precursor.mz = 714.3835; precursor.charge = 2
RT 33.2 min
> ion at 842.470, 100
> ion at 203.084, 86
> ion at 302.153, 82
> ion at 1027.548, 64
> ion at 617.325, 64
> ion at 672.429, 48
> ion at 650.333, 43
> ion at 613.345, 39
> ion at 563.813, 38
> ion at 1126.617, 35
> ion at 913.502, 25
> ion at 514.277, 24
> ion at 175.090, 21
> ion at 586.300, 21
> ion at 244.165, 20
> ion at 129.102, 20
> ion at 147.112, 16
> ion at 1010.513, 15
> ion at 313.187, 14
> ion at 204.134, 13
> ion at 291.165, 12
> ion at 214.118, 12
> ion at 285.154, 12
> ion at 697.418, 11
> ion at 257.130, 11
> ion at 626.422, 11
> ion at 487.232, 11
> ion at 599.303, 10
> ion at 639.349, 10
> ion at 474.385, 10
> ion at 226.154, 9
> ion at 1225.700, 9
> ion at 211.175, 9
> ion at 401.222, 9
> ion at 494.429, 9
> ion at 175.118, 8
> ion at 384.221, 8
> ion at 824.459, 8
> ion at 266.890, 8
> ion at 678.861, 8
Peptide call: AMVVNAPKPGTASGK (90%)
Mods: none
Chemical formula: C61H106N18O19S
Calculated mass: 1426.7602 Da
Bond coverage: 10 of 14
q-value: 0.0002
Taxon: Marchantia polymorpha
Measured neutral mass: 1426.752 Da
Identified fragments:
* 147.112 = y1
* 204.134 = y2
* 291.165 = y3
* 617.325 = y7
* 842.470 = y9
* 913.502 = y10
* 1027.548 = y11
* 514.277 = y11^2
* 1126.617 = y12
* 563.813 = y12^2
* 613.345 = y13^2
* 678.861 = y14^2
* 203.084 = b2
* 302.153 = b3
* 401.222 = b4
* 586.300 = b6
* 129.102 = y1-H2O
* 824.459 = y9-H2O
* 175.090 = a2
* 214.118 = internal VN
* 226.154 = internal PK
* 285.154 = internal VNA
* 313.187 = internal VVN
* 384.221 = internal VVNA

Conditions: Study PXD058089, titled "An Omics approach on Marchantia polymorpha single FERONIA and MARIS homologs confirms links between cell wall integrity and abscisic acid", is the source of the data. The sample was obtained from Marchantia polymorpha. Digestion enzyme: trypsin. MS2 spectra: HCD, acquired on Q Exactive Plus.